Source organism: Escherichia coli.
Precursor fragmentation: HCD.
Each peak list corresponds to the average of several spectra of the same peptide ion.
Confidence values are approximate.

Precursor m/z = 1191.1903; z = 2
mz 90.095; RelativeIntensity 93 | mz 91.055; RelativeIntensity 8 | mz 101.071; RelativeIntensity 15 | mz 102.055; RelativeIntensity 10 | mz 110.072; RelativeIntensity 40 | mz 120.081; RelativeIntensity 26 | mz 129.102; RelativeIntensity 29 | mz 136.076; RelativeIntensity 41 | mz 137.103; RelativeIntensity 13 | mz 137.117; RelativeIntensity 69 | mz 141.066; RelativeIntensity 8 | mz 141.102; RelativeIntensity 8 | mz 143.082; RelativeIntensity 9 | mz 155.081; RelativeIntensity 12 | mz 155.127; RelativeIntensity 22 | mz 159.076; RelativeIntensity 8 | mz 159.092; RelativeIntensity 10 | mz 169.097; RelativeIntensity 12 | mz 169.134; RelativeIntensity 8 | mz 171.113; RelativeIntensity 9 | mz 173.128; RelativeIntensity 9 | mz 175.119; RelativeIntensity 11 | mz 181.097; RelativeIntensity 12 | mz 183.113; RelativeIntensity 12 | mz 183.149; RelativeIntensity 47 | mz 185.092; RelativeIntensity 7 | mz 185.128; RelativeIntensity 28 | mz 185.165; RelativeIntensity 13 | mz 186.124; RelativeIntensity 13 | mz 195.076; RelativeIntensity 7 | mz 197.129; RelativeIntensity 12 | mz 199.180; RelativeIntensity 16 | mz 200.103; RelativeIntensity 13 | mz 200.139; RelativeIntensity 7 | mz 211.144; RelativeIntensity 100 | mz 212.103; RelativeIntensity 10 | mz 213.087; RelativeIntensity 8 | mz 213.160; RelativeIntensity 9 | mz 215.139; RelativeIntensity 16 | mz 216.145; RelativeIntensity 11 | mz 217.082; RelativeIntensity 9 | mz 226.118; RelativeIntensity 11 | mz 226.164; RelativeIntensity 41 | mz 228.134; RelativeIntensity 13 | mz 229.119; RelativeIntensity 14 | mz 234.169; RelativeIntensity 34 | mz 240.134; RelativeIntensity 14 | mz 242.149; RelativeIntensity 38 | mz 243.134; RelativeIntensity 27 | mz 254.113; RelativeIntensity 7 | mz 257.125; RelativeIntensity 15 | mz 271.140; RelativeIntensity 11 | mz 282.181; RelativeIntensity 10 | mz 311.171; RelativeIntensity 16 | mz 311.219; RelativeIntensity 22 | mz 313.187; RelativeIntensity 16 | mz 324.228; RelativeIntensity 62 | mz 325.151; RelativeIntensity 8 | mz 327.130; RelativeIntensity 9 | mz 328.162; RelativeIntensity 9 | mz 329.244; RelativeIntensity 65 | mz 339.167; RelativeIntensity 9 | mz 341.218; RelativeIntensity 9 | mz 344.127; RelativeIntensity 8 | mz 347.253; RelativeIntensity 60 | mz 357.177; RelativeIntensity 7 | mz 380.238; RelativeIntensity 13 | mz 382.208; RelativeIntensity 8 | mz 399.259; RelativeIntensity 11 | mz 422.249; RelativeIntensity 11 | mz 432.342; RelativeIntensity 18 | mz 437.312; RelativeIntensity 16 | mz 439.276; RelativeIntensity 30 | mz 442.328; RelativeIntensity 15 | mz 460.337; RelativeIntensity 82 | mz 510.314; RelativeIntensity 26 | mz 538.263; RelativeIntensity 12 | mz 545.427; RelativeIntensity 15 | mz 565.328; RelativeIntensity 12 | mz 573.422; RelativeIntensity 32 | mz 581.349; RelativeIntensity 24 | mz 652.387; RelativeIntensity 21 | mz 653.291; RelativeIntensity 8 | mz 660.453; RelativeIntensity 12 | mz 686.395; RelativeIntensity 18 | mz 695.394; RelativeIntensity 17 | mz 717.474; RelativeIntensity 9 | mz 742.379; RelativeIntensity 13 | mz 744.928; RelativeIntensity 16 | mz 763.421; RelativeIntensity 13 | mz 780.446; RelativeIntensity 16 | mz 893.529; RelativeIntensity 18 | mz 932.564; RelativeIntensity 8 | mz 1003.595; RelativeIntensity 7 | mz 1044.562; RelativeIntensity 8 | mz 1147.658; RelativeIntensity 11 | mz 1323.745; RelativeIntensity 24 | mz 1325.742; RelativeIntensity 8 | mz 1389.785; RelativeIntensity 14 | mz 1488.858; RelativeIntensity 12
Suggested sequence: K(+8.01)PLIISGTNAGSLEVIQAAANVAK(+8.01)
Posterior probability: 98%
Formula: C92[13C]12H181N25[15N]4O33 | Theoretical neutral mass: 2380.3661 Da | Matched intensity: 47% | From protein: NADH-quinone oxidoreductase subunit G (nuoG, P33602) | Location: 495-518
Peak assignments: 155.127 y1, 226.164 y2, 439.276 y4, 510.314 y5, 581.349 y6, 652.387 y7, 780.446 y8, 893.529 y9, 234.169 b2, 347.253 b3, 460.337 b4, 573.422 b5, 660.453 b6, 717.474 b7, 932.564 b9, 1003.595 b10, 1147.658 b12, 1389.785 b14, 695.394 b14^2+, 1488.858 b15, 744.928 b15^2+, 137.117 y1-H2O, 422.249 y4-NH3, 763.421 y8-NH3, 329.244 b3-H2O, 442.328 b4-H2O, 565.328 b12-H2O^2+, 686.395 b14-H2O^2+, 432.342 a4, 545.427 a5, 257.125 int. AAN, 271.140 int. QAA, 313.187 int. IQA, 324.228 int. PLI, 328.162 int. AAAN, 341.218 int. VIQ, 437.312 int. PLII, 101.071 imm Q, 102.055 imm E